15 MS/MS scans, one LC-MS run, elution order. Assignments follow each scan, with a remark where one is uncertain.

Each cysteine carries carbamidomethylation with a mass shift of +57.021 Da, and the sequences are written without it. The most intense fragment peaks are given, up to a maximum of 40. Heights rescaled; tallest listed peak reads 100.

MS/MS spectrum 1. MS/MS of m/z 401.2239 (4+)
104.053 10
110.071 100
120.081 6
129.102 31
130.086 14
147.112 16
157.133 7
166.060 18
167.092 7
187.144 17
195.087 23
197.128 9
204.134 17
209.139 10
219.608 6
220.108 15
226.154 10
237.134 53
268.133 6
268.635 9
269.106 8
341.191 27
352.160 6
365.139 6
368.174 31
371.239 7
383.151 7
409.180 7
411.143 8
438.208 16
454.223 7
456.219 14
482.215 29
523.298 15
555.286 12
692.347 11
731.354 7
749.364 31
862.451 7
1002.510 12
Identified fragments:
147.112 y1 +K
187.144 y3^2+ +IL
438.208 b4
219.608 b4^2+
129.102 y1-H2O
130.086 y1-NH3
110.071 H immonium
What it could be: {"HKGDIPTGTAHNILK": "60%", "anything else": "40%"}
Probable co-eluting peptide: VHMNVGTIGHVDHGK [z=4] - y2 204.134, b2 237.134, y3 341.191, b3 368.174, y4 456.219, b4 482.215, y5 555.286, y6 692.347, y7 749.364, y8 862.451

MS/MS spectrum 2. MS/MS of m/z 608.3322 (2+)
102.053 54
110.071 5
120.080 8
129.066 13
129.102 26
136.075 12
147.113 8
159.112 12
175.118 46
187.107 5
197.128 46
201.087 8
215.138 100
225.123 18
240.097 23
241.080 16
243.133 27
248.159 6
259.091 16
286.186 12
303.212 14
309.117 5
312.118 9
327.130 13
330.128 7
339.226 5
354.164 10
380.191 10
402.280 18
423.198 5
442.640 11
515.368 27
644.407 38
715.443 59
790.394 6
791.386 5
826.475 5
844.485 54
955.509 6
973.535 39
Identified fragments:
175.118 y1 +R
303.212 y2 +K
402.280 y3 +V
515.368 y4 +L
644.407 y5 +E
715.443 y6 +A
844.485 y7 +E
973.535 y8 +E
243.133 b2 +EL
286.186 y2-NH3
826.475 y7-H2O
955.509 y8-H2O
225.123 b2-H2O
354.164 b3-H2O
102.053 a1
215.138 a2
201.087 int. EA
241.080 int. EE-H2O
259.091 int. EE
312.118 int. EEA-H2O
330.128 int. EEA
What it could be: {"ELEEAELVKR": "99%"}
Molecular formula: C52H90N14O19
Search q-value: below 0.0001

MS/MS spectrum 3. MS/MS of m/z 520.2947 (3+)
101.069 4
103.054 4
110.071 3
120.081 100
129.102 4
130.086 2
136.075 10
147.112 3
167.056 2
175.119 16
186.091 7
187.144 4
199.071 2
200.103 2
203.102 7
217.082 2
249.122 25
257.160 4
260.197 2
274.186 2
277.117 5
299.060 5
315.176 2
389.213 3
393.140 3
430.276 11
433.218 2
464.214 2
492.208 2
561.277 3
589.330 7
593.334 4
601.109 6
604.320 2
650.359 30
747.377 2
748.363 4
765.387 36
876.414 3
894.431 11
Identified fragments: nothing assigned
What it could be: not identified

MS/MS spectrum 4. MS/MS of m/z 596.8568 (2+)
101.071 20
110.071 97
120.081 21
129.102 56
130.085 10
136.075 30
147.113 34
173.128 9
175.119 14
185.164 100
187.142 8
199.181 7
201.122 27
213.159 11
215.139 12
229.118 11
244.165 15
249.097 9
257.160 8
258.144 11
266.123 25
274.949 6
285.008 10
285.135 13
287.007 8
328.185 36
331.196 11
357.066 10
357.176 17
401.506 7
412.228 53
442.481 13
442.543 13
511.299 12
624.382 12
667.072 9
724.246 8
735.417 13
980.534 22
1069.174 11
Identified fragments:
147.113 y1 +K
412.228 y3 +HQ
511.299 y4 +V
624.382 y5 +I
980.534 y8 +DLQ
213.159 b2 +LV
328.185 b3 +D
129.102 y1-H2O
130.085 y1-NH3
257.160 y2-H2O
258.144 y2-NH3
735.417 y6-NH3
185.164 a2
201.122 int. DL-CO
229.118 int. DL
266.123 int. HQ
357.176 int. DLQ
101.071 Q immonium
110.071 H immonium
What it could be: {"LVDLQIVHQK": "99%"}
Molecular formula: C54H93N15O15
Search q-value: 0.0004

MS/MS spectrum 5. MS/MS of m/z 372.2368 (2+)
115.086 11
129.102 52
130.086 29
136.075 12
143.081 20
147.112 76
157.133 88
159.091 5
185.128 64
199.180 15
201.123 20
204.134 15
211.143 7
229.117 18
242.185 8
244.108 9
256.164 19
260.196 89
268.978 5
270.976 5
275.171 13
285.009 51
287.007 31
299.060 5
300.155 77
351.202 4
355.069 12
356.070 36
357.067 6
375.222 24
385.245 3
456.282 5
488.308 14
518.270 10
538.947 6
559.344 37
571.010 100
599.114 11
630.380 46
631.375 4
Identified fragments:
147.112 y1 +K
260.196 y2 +I
375.222 y3 +D
488.308 y4 +L
559.344 y5 +A
630.380 y6 +A
185.128 b2 +LA
256.164 b3 +A
129.102 y1-H2O
130.086 y1-NH3
242.185 y2-H2O
157.133 a2
115.086 int. AA-CO
143.081 int. AA
201.123 int. LD-CO
229.117 int. LD
300.155 int. ALD
What it could be: {"LAALDIK": "99%"}
Molecular formula: C34H62N8O10
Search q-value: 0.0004

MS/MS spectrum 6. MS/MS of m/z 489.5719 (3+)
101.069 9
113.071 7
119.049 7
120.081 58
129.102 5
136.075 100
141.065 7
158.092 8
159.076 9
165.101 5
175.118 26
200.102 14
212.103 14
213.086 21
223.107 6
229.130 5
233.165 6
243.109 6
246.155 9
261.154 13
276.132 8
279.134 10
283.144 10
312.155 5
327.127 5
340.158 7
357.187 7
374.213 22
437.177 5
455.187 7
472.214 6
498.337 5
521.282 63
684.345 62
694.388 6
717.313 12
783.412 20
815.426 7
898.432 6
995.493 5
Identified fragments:
175.118 y1 +R
246.155 y2 +A
374.213 y3 +Q
521.282 y4 +F
684.345 y5 +Y
783.412 y6 +V
898.432 y7 +D
995.493 y8 +P
159.076 b2 +GT
472.214 b5 +AQN
158.092 y1-NH3
229.130 y2-NH3
357.187 y3-NH3
141.065 b2-H2O
212.103 b3-H2O
340.158 b4-H2O
455.187 b5-NH3
200.102 int. AQ
213.086 int. PD
243.109 int. QN
276.132 int. FQ
312.155 int. PDV
327.127 int. NPD
101.069 Q immonium
120.081 F immonium
136.075 Y immonium
What it could be: {"GTAQNPDVYFQAR": "99%"}
Molecular formula: C64H95N19O21
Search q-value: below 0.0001

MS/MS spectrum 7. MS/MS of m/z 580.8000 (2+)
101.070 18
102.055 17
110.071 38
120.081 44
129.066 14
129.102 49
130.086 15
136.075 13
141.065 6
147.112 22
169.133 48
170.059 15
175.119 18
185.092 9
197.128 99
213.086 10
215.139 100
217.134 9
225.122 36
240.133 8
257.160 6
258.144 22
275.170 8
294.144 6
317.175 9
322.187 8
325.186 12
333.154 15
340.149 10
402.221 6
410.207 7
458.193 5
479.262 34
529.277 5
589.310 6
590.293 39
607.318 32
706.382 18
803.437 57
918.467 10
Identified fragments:
147.112 y1 +K
275.170 y2 +Q
479.262 y4 +GF
607.318 y5 +Q
706.382 y6 +V
803.437 y7 +P
402.221 y7^2+
918.467 y8 +D
129.102 y1-H2O
130.086 y1-NH3
257.160 y2-H2O
258.144 y2-NH3
590.293 y5-NH3
225.122 b2-H2O
340.149 b3-H2O
102.055 a1
215.139 a2
169.133 int. PV-CO
185.092 int. DP-CO
197.128 int. PV
213.086 int. DP
325.186 int. PVQ
333.154 int. QGF
529.277 int. PVQGF
101.070 Q immonium
120.081 F immonium
What it could be: {"ELDPVQGFQK": "99%"}
Molecular formula: C52H81N13O17
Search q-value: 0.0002

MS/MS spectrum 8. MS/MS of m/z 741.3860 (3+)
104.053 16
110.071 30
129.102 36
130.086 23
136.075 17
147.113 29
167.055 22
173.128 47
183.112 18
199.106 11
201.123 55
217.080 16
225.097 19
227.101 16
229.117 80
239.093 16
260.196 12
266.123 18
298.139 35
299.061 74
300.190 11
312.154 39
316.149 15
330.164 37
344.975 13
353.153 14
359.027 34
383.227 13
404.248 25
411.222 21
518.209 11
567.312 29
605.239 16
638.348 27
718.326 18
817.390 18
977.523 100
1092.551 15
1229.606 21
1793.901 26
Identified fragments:
147.113 y1 +K
260.196 y2 +L
404.248 y4 +GS
567.312 y5 +Y
638.348 y6 +A
977.523 y9 +PEI
1092.551 y10 +D
1229.606 y11 +H
1793.901 y16
229.117 b2 +ID
330.164 b3 +T
129.102 y1-H2O
130.086 y1-NH3
312.154 b3-H2O
411.222 b4-H2O
201.123 a2
199.106 int. PE-CO
217.080 int. DT
225.097 int. SH
227.101 int. PE
266.123 int. HQ
298.139 int. DTV-H2O
300.190 int. TVV
316.149 int. DTV
353.153 int. SHQ
518.209 int. HQHD
110.071 H immonium
136.075 Y immonium
What it could be: {"IDTVVISHQHDPEIAYGSLK": "99%"}
Molecular formula: C99H156N26O32
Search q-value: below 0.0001

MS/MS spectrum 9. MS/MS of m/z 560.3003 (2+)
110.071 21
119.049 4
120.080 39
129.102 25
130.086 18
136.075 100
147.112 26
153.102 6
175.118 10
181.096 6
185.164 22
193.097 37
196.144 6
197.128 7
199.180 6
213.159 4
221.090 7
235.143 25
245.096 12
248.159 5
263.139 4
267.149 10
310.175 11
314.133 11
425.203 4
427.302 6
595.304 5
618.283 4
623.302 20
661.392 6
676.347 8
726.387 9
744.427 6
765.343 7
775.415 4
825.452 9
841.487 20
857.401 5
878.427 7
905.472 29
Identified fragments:
175.118 y1 +R
726.387 y6
825.452 y7 +V
267.149 a2
110.071 H immonium
120.080 F immonium
What it could be: {"FFVAELTHR": "90%"}
Molecular formula: C53H78N14O13
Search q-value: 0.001

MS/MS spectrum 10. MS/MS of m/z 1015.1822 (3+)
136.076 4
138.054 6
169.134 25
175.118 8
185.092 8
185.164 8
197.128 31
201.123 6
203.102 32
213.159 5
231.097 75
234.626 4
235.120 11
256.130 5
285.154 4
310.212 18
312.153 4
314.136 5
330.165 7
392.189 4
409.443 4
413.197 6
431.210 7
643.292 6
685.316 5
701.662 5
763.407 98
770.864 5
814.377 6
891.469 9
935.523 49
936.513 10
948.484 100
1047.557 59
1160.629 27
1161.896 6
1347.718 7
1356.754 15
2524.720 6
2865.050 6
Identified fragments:
175.118 y1 +R
763.407 y7
891.469 y8 +Q
948.484 y9 +G
1047.557 y10 +V
1160.629 y11 +I
1356.754 y13 +PV
231.097 b2 +TE
330.165 b3 +V
431.210 b4 +T
392.189 y3-NH3
312.153 b3-H2O
413.197 b4-H2O
643.292 b6-H2O
770.864 b14-H2O^2+
203.102 a2
169.134 int. PV-CO
185.164 int. VI-CO
197.128 int. PV
201.123 int. VT
213.159 int. VI
235.120 int. PH
256.130 int. PAS
285.154 int. VGQ
310.212 int. PVI
314.136 int. SEP
136.076 Y immonium
What it could be: {"TEVTTEVNPHYTVSEPVIVGQPASVYAR": "90%"}
Molecular formula: C135H211N35O45
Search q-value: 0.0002

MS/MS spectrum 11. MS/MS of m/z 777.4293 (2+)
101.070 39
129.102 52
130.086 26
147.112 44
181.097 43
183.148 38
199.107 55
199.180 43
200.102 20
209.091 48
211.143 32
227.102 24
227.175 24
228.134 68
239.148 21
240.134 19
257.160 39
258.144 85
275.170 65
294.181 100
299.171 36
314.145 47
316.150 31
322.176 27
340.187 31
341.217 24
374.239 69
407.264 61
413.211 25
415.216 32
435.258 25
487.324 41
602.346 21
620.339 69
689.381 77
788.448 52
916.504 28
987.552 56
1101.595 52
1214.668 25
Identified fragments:
147.112 y1 +K
275.170 y2 +Q
374.239 y3 +V
487.324 y4 +I
602.346 y5 +D
689.381 y6 +S
788.448 y7 +V
916.504 y8 +Q
987.552 y9 +A
1101.595 y10 +N
1214.668 y11 +L
227.102 b2 +EP
340.187 b3 +L
129.102 y1-H2O
130.086 y1-NH3
257.160 y2-H2O
258.144 y2-NH3
209.091 b2-H2O
322.176 b3-H2O
435.258 b4-H2O
620.339 b6-H2O
199.107 a2
183.148 int. PL-CO
199.180 int. LL-CO
200.102 int. AQ
211.143 int. PL
227.175 int. LL
228.134 int. LN
299.171 int. LNA
314.145 int. NAQ
316.150 int. SDI
341.217 int. LLN
413.211 int. NAQV
415.216 int. VSDI
101.070 Q immonium
What it could be: {"EPLLNAQVSDIVQK": "99%"}
Molecular formula: C68H116N18O23
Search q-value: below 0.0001

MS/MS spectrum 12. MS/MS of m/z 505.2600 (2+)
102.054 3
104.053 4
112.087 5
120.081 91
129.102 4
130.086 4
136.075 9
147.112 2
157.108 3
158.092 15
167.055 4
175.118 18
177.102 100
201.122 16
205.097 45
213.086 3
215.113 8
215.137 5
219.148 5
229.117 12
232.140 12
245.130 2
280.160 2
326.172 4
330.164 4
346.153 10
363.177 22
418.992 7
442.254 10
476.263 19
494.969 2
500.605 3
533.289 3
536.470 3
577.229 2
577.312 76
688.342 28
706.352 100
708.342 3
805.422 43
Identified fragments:
175.118 y1 +R
232.140 y2 +G
363.177 y3 +M
476.263 y4 +L
577.312 y5 +T
706.352 y6 +E
805.422 y7 +V
205.097 b2 +GF
157.108 y1-H2O
158.092 y1-NH3
215.113 y2-NH3
346.153 y3-NH3
688.342 y6-H2O
177.102 a2
201.122 int. VE-CO
215.137 int. TL
229.117 int. VE
245.130 int. LM
330.164 int. VET
102.054 E immonium
104.053 M immonium
112.087 R-NH3 immonium
120.081 F immonium
What it could be: {"GFVETLMGR": "99%"}
Molecular formula: C44H72N12O13S
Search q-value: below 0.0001

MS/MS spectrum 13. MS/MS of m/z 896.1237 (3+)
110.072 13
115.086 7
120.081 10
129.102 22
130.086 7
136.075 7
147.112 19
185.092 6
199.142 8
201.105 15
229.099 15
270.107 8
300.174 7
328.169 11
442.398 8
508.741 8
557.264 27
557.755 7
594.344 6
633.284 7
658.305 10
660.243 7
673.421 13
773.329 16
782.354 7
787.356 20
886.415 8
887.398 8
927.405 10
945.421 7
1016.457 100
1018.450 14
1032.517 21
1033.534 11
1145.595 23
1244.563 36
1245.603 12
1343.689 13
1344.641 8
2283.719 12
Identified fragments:
147.112 y1 +K
673.421 y6
1032.517 y9 +DED
1145.595 y10 +L
787.356 b8
945.421 b10 +SA
1016.457 b11 +A
508.741 b11^2+
557.264 b12^2+ +P
1244.563 b13 +M
129.102 y1-H2O
130.086 y1-NH3
927.405 b10-H2O
199.142 int. VV
201.105 int. PM-CO
229.099 int. PM
328.169 int. PMV
110.072 H immonium
120.081 F immonium
What it could be: {"SFMGAHGVSAAPMVVVLDEDGKDLLK": "90%"}
Molecular formula: C118H192N30O37S2
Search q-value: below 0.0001

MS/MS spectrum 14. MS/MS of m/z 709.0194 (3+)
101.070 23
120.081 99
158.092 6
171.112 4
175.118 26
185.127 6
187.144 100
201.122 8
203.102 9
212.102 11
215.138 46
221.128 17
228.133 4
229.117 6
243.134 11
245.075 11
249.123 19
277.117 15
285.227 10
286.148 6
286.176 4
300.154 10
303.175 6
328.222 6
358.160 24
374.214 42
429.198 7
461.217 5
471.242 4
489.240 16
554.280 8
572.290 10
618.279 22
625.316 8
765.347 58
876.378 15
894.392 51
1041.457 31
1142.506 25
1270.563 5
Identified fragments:
175.118 y1 +R
303.175 y2 +Q
374.214 y3 +A
489.240 y4 +D
618.279 y5 +E
765.347 y6 +F
894.392 y7 +E
1041.457 y8 +F
1142.506 y9 +T
1270.563 y10 +Q
215.138 b2 +TL
328.222 b3 +L
572.290 b5 +ED
158.092 y1-NH3
286.148 y2-NH3
876.378 y7-H2O
554.280 b5-H2O
187.144 a2
171.112 int. AV
185.127 int. IA
201.122 int. DI-CO
221.128 int. TF-CO
228.133 int. VQ
229.117 int. DI
243.134 int. LE
245.075 int. ED
249.123 int. TF
277.117 int. FE
300.154 int. DIA
358.160 int. LED
429.198 int. EDIA
471.242 int. LLED
101.070 Q immonium
120.081 F immonium
What it could be: {"TLLEDIAVQTFEFEDAQR": "99%"}
Molecular formula: C94H145N23O33
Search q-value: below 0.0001

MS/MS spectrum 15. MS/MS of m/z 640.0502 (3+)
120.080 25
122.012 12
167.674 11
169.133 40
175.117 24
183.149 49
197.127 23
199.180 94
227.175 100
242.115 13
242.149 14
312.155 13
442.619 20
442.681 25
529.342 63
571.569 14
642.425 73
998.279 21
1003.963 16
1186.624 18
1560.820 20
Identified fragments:
175.117 y1 +R
529.342 y4 +QII
642.425 y5 +L
1186.624 y10
227.175 b2 +IL
199.180 a2
169.133 int. VP-CO
197.127 int. VP
242.149 int. LQ
312.155 int. PVD
What it could be: {"ILVPLPVDSDNILQIIR": "90%"}
Molecular formula: C88H152N22O25
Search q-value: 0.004

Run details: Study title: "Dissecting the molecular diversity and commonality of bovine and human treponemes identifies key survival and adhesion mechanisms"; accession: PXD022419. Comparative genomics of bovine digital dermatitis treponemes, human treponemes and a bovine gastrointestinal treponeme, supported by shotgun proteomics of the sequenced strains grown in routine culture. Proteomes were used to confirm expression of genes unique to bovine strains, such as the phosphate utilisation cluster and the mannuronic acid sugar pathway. Conditions of this sample: material: cell pellet. The proteins were cleaved with trypsin. MS/MS acquired on Q Exactive.